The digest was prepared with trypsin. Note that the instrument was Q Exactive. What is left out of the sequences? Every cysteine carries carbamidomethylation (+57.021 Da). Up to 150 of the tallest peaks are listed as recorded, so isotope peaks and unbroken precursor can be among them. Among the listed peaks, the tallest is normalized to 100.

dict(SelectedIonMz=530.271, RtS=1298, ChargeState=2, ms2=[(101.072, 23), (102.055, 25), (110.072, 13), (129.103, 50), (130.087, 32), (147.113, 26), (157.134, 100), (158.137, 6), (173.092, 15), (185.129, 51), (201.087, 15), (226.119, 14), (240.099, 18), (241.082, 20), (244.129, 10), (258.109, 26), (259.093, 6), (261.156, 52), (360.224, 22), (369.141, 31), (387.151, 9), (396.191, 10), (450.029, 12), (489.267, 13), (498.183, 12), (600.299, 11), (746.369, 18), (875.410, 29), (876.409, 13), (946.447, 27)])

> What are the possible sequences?
LAEEQEVNK
Confidence: 99%

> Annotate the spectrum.
a_2 157.13
y_2 261.16
b_2 185.13
y_1-H2O 129.10
y_1-NH3 130.09
internal EEQ-H2O 369.14
y_7 875.41
y_8 946.45
y_1 147.11
internal EQ 258.11
imm(E) 102.06
imm(Q) 101.07
y_3 360.22
internal EE-H2O 241.08
internal EQ-H2O 240.10
y_6 746.37
internal AE-CO 173.09
internal AE 201.09
y_7 13C 876.41
y_4 489.27
y_5-NH3 600.30
y_2-NH3 244.13
internal EEQ 387.15
a_2 13C 158.14
internal EE 259.09

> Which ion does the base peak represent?
m/z 157.134, ion a_2, the first 2 residues (LA), charge 1+, minus CO.

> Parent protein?
SH3 domain binding protein 1 (SH3BP1, F6T530), residues 407 to 415.

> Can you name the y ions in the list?
y1, y2, y3, y4, y6, y7 and y8.